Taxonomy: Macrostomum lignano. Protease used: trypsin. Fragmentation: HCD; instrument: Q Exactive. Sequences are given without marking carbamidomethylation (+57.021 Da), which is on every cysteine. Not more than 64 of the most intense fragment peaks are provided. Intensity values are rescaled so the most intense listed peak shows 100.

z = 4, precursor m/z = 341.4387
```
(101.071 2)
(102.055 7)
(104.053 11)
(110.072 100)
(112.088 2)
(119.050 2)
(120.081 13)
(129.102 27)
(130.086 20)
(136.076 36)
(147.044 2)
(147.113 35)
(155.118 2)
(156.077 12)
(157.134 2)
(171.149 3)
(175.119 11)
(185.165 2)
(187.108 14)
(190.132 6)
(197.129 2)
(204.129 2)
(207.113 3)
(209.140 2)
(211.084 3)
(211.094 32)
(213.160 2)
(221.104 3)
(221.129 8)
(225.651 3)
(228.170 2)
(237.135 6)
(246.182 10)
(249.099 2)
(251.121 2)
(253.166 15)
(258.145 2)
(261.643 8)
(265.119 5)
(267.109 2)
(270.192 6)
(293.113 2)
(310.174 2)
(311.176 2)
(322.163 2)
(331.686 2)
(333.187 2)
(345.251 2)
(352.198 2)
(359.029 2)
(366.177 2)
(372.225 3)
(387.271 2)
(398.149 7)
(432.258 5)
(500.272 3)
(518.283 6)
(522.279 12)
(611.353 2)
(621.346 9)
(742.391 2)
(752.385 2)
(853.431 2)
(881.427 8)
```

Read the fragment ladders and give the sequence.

Precursor (4+) at m/z 341.4387: neutral mass 1361.726 Da.

y series read C-terminus first; origin at water plus a proton (19.018):
y1 147.113: +128.095 = K
y2 246.182: +99.069 = V
y3 345.251: +99.069 = V
y5 611.353: +266.102 = a mass that would fit E + H
y6 742.391: +131.038 = M
From the last y ion to the intact peptide (MH+): 620.34 = a stretch of undetermined residues

Series: b; read from: N-terminus; start: a proton (1.007):
b2 270.192: +269.185 = a mass that would fit L/I + R
b4 522.279: +252.087 = a mass that would fit D + H
b5 621.346: +99.067 = V
b6 752.385: +131.039 = M
b7 881.427: +129.042 = E

Between the cleavages of b 881.427 and y 345.251, by the precursor mass: 137.06 = H

Together the steps give <269.185><252.087>VMEHVVK, with each open stretch written as its mass.

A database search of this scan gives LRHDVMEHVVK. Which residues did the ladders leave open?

LR weighs 269.185, for the gap of 269.185.
HD weighs 252.086, for the gap of 252.087.
Total: 1361.724 Da calculated, 1361.726 Da from the precursor.

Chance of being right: 99%
Peak identities: 110.072 imm. H, 147.113 y1, 129.102 y1-H2O, 130.086 y1-NH3, 253.166 b2-NH3, 522.279 b4, 104.053 imm. M, 246.182 y2, 621.346 b5, 261.643 b4^2+, 881.427 b7, 398.149 MEH internal, 102.055 imm. E, 270.192 b2, 237.135 HV internal, 752.385 b6, 742.391 y6, 249.099 EH-H2O internal, 853.431 a7, 267.109 EH internal, 345.251 y3, 366.177 EHV internal, 204.129 b3^2+, 311.176 b5^2+, 112.088 imm. R-NH3, 209.140 HV-CO internal, 611.353 y5, 228.170 y2-H2O